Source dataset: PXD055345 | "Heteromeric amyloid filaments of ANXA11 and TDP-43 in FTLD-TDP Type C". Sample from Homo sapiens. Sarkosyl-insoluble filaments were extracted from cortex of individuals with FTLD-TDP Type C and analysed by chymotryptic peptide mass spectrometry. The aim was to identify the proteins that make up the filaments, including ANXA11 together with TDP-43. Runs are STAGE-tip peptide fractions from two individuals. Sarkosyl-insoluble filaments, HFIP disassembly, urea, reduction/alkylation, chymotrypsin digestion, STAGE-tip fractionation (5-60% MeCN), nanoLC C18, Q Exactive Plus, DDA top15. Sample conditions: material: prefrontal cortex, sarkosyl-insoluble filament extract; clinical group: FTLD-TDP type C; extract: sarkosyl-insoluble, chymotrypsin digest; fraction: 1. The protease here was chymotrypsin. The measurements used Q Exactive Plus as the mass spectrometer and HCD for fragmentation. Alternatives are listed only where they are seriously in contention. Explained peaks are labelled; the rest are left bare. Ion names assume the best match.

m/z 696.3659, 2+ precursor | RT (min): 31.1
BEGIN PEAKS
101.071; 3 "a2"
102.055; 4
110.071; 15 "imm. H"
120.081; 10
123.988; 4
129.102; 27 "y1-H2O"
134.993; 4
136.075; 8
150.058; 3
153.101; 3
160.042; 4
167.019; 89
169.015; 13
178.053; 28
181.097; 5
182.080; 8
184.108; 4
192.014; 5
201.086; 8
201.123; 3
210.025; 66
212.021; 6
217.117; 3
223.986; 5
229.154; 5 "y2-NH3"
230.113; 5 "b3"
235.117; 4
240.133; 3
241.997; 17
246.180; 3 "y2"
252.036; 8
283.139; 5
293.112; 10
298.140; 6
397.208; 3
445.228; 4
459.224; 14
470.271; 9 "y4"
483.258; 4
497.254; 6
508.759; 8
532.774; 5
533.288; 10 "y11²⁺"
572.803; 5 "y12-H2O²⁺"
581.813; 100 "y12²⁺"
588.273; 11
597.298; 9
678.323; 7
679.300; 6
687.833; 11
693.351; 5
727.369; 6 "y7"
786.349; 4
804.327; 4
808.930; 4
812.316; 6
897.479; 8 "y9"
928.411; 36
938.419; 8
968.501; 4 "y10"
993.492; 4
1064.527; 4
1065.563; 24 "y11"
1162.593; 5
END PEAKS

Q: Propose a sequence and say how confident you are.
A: AGTPPAGLAADSHVK
Est. probability: 99%